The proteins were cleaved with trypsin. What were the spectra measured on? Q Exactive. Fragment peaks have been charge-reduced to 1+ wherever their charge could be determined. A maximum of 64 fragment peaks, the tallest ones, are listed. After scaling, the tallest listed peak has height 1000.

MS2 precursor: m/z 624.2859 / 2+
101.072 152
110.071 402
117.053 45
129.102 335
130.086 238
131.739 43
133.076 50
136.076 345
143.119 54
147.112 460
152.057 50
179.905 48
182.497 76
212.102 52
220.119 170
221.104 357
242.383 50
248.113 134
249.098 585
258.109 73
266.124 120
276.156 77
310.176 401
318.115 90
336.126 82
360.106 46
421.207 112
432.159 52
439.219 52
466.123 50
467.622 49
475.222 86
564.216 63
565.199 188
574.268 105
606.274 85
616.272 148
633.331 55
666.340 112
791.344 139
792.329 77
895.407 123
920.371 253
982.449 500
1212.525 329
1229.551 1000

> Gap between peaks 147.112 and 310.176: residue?
The gap is 163.064, which matches tyrosine (Y), residue mass 163.063.

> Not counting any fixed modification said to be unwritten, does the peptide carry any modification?
No, nothing to report.

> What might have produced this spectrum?
#1 QHSNDVQEYK - confident

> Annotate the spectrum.
147.112: y1 +K
310.176: y2 +Y
439.219: y3 +E
666.340: y5 +VQ
895.407: y7 +ND
982.449: y8 +S
266.124: b2 +QH
129.102: y1-H2O
130.086: y1-NH3
421.207: y3-H2O
248.113: b2-H2O
249.098: b2-NH3
336.126: b3-NH3
564.216: b5-H2O
565.199: b5-NH3
791.344: b7-H2O
792.329: b7-NH3
920.371: b8-H2O
101.072: a1
258.109: int(QE)
110.071: imm. H
136.076: imm. Y

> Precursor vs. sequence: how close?
The expected m/z is 624.2862, making the error -0.5 ppm.